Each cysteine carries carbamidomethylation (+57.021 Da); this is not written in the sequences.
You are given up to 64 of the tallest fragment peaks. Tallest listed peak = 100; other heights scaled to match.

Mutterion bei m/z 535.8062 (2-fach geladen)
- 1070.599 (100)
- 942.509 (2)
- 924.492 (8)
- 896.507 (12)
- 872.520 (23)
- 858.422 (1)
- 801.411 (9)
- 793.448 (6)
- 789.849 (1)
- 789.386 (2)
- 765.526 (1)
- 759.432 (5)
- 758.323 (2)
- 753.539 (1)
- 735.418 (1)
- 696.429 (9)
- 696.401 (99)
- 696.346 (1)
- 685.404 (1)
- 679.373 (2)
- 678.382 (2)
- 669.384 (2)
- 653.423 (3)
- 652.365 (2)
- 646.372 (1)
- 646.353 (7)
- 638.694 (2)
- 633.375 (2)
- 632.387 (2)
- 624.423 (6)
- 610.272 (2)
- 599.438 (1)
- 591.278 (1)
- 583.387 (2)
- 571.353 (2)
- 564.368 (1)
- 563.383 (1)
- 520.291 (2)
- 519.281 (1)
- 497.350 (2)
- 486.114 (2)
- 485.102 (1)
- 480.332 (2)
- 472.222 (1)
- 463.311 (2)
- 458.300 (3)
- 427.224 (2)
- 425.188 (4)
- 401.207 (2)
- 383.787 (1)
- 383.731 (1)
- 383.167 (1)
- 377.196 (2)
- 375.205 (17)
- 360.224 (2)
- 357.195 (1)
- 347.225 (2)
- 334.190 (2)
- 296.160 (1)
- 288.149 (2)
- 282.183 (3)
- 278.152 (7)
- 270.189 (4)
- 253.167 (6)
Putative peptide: LRPLTDPMK
Conf.: 0.99
PTMs: none
Elemental formula: C47H83N13O13S
Monoisotopic mass: 1069.5954 Da
Bonds covered: 5 of 8
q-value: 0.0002
Protein match: Ribosomal RNA large subunit methyltransferase J (rlmJ, A0A0H3C6L3)
Species: Caulobacter vibrioides
Interpreted peaks:
- y2+ +MK, 278.152
- y3+ +P, 375.205
- y5+ +TD, 591.278
- y7+ +PL, 801.411
- y7++, 401.207
- b2+ +LR, 270.189
- b4+ +PL, 480.332
- b6+ +TD, 696.401
- b7+ +P, 793.448
- b8+ +M, 924.492
- y3-H2O+, 357.195
- y4-H2O+, 472.222
- b2-NH3+, 253.167
- b5-H2O++, 282.183
- b6-H2O+, 678.382
- b6-NH3+, 679.373
- prec+, 1070.599

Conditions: Derived from Caulobacter vibrioides NA1000. Recorded for this sample: strain: NA1000; medium: PYE. Digestion was done with trypsin. Mass spectrometer used: timsTOF Pro.